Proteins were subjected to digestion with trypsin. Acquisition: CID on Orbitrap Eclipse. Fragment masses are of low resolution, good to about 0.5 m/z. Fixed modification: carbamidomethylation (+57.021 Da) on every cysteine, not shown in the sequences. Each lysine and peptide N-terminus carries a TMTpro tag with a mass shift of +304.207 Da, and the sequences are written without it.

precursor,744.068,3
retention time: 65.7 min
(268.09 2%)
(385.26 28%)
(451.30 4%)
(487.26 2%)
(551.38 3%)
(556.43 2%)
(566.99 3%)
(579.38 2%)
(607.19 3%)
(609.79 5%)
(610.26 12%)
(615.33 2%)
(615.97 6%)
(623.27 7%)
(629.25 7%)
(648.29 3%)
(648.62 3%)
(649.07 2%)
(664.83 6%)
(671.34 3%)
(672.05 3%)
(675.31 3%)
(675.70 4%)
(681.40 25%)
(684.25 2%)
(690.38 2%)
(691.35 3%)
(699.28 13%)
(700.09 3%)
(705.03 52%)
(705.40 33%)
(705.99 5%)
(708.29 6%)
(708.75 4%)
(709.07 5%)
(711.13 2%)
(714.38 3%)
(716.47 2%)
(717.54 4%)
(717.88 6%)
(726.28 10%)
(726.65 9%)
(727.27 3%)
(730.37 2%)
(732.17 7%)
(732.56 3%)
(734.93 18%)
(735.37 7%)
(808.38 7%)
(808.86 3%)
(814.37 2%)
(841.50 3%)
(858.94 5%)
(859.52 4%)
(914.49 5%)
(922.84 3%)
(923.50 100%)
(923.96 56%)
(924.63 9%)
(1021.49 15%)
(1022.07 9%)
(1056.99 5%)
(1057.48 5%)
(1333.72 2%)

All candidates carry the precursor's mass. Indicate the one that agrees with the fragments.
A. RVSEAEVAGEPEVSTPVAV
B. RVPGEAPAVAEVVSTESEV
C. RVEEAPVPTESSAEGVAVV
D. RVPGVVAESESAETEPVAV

Answer: D (RVPGVVAESESAETEPVAV). Looking at matched b and y ions, we get 5 for A, 4 for B, 2 for C and 11 for D.

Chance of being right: 99%
Identified fragments: 385.26 is y4, 615.33 is y6, 699.28 is b11-H2O^2, 714.38 is b4, 726.28 is y7-H2O, 734.93 is b12-H2O^2, 858.94 is b14^2, 923.50 is b15^2, 1021.49 is b17^2